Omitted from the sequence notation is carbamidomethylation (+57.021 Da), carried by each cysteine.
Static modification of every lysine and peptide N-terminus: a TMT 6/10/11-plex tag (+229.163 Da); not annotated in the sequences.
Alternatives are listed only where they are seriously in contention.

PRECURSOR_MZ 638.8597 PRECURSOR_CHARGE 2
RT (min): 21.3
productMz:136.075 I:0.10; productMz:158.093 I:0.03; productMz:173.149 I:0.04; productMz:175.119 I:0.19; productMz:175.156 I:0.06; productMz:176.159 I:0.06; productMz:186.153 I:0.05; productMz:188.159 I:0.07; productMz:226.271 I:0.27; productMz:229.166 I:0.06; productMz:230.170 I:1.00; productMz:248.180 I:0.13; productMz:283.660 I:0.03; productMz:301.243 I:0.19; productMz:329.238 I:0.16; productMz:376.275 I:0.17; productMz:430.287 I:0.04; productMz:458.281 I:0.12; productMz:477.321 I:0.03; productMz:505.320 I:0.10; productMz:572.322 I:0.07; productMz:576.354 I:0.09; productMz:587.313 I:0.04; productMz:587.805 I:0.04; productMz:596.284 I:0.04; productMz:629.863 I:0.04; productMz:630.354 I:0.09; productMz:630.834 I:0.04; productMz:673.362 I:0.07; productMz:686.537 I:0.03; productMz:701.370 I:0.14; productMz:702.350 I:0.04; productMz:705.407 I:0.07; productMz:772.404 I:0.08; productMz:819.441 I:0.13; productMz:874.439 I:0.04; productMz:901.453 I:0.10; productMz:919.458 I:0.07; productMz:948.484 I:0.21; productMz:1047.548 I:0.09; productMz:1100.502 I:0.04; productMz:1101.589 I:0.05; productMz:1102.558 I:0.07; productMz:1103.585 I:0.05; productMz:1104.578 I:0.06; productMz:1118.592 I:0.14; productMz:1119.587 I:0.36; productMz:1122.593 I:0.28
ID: VENEAEK
How sure: 0.99
Formula: C49[13C]8H95N11[15N]2O19
Theoretical neutral mass: 1275.7076 Da
Bonds covered: 6 of 6
Source protein: Bromodomain-containing protein 7 (BRD7, Q9NPI1)
Location: 97-103
Neutral mass: 1275.705 Da
Fragment assignments:
cleaved tag 230.170
y6 948.484
a1 301.243
y1 376.275
b1 329.238
b4 701.370
y5 819.441
b2 458.281
b6 901.453
y2 505.320
y3 576.354
p-NH3 2+ 630.354
b5 772.404
y4 705.407
b3 572.322
a2 430.287
p-H2O 2+ 629.863

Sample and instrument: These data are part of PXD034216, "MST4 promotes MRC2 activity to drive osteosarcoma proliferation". Sampled organism(s): Homo sapiens. Experimental condition: strain: SaOS-2; material: osteosarcoma cells; tmt mix: MST4 overexpression and empty vector control, three replicates each. The digesting enzyme was trypsin. Precursors were fragmented using HCD; instrument: Orbitrap Fusion.